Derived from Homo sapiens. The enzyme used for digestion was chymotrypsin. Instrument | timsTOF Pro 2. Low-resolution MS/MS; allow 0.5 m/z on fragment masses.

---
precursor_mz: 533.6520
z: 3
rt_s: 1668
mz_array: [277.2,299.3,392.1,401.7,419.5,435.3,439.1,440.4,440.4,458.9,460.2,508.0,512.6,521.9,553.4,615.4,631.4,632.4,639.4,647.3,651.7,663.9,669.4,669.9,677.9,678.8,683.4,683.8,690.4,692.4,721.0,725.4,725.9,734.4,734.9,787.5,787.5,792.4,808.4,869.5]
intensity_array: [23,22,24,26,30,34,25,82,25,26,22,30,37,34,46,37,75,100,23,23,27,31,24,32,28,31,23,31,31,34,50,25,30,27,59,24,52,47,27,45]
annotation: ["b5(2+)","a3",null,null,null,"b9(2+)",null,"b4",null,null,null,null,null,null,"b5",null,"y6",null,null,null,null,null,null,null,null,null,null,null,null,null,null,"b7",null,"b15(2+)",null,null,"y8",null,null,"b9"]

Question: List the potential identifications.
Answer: KVVLIGDSGVGKSNLL 99%

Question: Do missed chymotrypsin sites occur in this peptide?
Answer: 2 left uncut: after L4 and L15.

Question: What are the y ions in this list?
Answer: y6 and y8.